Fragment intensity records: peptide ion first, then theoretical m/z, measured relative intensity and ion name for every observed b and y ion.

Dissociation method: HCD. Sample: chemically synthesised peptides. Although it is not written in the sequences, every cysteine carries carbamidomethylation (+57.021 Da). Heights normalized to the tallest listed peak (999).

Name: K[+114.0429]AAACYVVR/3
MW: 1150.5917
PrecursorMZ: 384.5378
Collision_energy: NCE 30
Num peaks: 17
175.119 420 y1
187.132 20 y3++
228.632 50 b4++
268.663 20 y4++
274.187 619 y2
314.182 170 b2
348.679 40 y5++
373.256 999 y3
385.219 579 b3
456.257 360 b4
536.319 979 y4
616.287 280 b5
696.350 290 y5
767.387 110 y6
779.350 70 b6
838.424 30 y7
909.461 20 y8

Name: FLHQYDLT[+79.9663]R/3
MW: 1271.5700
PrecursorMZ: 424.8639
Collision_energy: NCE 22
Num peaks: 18
175.119 190 y1
235.112 150 y3++
261.160 220 b2
263.642 170 b4++
292.626 50 y4++
345.174 200 b5++
356.133 100 y2
374.157 50 y5++
398.219 529 b3
402.687 999 b6++
469.217 260 y3
506.716 519 y7++
526.277 310 b4
563.258 779 y8++
584.244 490 y4
689.341 100 b5
747.307 110 y5
804.367 270 b6

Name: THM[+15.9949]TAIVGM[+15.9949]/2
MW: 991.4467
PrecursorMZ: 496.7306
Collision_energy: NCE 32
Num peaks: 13
166.053 949 y1
223.075 999 y2
239.114 190 b2
279.621 10 b5++
322.143 220 y3
386.149 150 b3
487.197 100 b4
506.264 10 y5
558.234 450 b5
607.312 120 y6
671.318 400 b6
770.387 100 b7
827.408 50 b8

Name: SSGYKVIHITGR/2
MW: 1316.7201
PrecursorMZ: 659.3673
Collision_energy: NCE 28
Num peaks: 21
175.119 90 y1
232.093 110 b3
232.140 60 y2
333.188 230 y3
395.156 160 b4
446.272 210 y4
462.293 300 y8++
523.251 100 b5
543.825 140 y9++
572.335 380 y10++
583.331 719 y5
615.851 130 y11++
622.320 519 b6
696.415 999 y6
735.404 240 b7
795.484 919 y7
872.462 130 b8
923.578 350 y8
985.547 130 b9
1086.594 60 b10
1143.663 50 y10

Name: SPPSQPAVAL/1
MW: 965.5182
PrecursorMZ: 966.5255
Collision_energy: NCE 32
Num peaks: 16
132.102 10 y1
185.092 749 b2
203.139 60 y2
282.145 380 b3
302.207 110 y3
369.177 180 b4
373.245 20 y4
470.297 789 y5
497.235 999 b5
594.288 60 b6
598.356 40 y6
665.325 210 b7
764.394 420 b8
782.441 50 y8
835.431 140 b9
879.493 370 y9

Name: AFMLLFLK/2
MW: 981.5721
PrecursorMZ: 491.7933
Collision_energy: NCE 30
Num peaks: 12
147.113 140 y1
219.113 440 b2
260.197 180 y2
350.153 70 b3
382.741 20 y6++
407.265 260 y3
456.275 20 y7++
463.237 20 b4
520.349 280 y4
633.433 539 y5
764.474 999 y6
911.542 80 y7

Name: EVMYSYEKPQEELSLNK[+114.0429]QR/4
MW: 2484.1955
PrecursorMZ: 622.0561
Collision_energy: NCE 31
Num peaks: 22
175.119 190 y1
229.118 639 b2
303.178 350 y2
330.183 120 y4++
360.159 80 b3
386.725 160 y5++
430.241 170 y6++
545.315 300 y3
625.990 130 y14+++
655.001 210 y15+++
659.358 999 y4
728.381 370 y11++
772.442 480 y5
786.058 70 y18+++
792.429 270 y12++
856.950 310 y13++
859.474 869 y6
938.482 410 y14++
972.559 210 y7
981.998 589 y15++
1063.529 120 y16++
1455.755 160 y11

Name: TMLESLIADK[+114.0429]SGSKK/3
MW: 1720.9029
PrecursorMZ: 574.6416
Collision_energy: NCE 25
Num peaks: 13
147.113 10 y1
233.095 140 b2
346.180 20 b3
524.293 20 y9++
580.835 20 y10++
624.351 120 y11++
688.873 240 y12++
745.415 999 y13++
748.431 20 y6
810.935 70 y14++
863.458 10 y7
934.495 40 y8
1047.579 10 y9

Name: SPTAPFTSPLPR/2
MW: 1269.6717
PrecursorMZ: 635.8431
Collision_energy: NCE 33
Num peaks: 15
175.119 20 y1
185.092 100 b2
272.172 30 y2
286.140 130 b3
357.177 120 b4
457.758 140 y8++
482.309 70 y4
493.277 20 y9++
569.341 70 y5
592.327 30 y11++
670.388 110 y6
817.457 90 y7
914.509 999 y8
985.547 130 y9
1086.594 120 y10

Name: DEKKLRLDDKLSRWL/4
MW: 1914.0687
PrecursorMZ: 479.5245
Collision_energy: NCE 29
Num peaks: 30
132.102 80 y1
245.077 90 b2
318.181 20 y2
337.703 140 y5++
385.730 20 b6++
401.750 110 y6++
414.566 130 b10+++
442.272 140 b7++
452.261 210 b11+++
459.264 480 y7++
472.277 70 y11+++
474.282 80 y3
481.272 40 b12+++
499.785 549 b8++
501.267 20 b4
514.975 180 y12+++
533.306 50 b13+++
557.299 230 b9++
557.674 380 y13+++
561.314 999 y4
573.319 20 y9++
595.332 50 b14+++
600.688 20 y14+++
614.351 20 b5
621.346 340 b10++
674.398 330 y5
707.912 30 y11++
771.959 40 y12++
802.493 10 y6
1113.590 10 b9

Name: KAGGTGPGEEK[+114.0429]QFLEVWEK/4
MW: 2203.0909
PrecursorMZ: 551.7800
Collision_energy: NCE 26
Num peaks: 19
415.230 70 b5
418.874 80 b12+++
462.235 210 y3
472.251 480 b6
475.753 110 y7++
561.303 370 y4
563.778 160 b11++
578.290 80 y13+++
626.326 80 b8
627.807 729 b12++
690.346 999 y5
701.341 929 b13++
755.368 140 b9
757.884 190 b14++
803.430 430 y6
818.404 240 y12++
822.405 170 b15++
866.931 90 y13++
950.498 270 y7